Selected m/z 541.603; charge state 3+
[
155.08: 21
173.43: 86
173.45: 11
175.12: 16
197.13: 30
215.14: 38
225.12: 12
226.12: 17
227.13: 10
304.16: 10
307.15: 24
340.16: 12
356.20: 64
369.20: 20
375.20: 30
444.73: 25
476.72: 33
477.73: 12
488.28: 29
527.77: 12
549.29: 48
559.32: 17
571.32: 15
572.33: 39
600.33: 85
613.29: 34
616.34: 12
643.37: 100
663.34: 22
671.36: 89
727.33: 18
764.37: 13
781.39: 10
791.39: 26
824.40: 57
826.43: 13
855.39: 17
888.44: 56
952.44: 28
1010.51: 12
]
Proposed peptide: RAGAPFAPGANPM(+15.99)HGR - 99%
Calculated monoisotopic mass: 1621.7896 Da; Matched intensity: 63%; Source protein: Formate acetyltransferase (plfB, Q189V5); Location: 612-627; Observed mass: 1621.787 Da; Residues the ladder does not order: R1-A4, G9-A10, P12-M13, H14-G15
Marked peaks:
[
155.08: 21 (?)
173.43: 86 (?)
173.45: 11 (?)
175.12: 16 (y1)
197.13: 30 (?)
215.14: 38 (?)
225.12: 12 (?)
226.12: 17 (internal GAP)
227.13: 10 (b5²⁺)
304.16: 10 (?)
307.15: 24 (y5²⁺)
340.16: 12 (internal PGAN)
356.20: 64 (b4)
369.20: 20 (y3)
375.20: 30 (?)
444.73: 25 (y9-CH4SO²⁺)
476.72: 33 (y9²⁺)
477.73: 12 (?)
488.28: 29 (?)
527.77: 12 (?)
549.29: 48 (y5-CH4SO)
559.32: 17 (?)
571.32: 15 (?)
572.33: 39 (a6)
600.33: 85 (b6)
613.29: 34 (y5)
616.34: 12 (?)
643.37: 100 (a7)
663.34: 22 (?)
671.36: 89 (b7)
727.33: 18 (y6)
764.37: 13 (?)
781.39: 10 (?)
791.39: 26 (y8-CH4SO)
824.40: 57 (?)
826.43: 13 (?)
855.39: 17 (y8)
888.44: 56 (y9-CH4SO)
952.44: 28 (y9)
1010.51: 12 (b11)
]

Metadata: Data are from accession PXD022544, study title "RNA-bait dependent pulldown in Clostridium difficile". Species: Clostridioides difficile 630. Conditions of this sample: strain: 630; material: cell lysate; extract: RNA-bait pull-down eluate (streptavidin beads). The digestion used trypsin. Instrument: Orbitrap Fusion, HCD.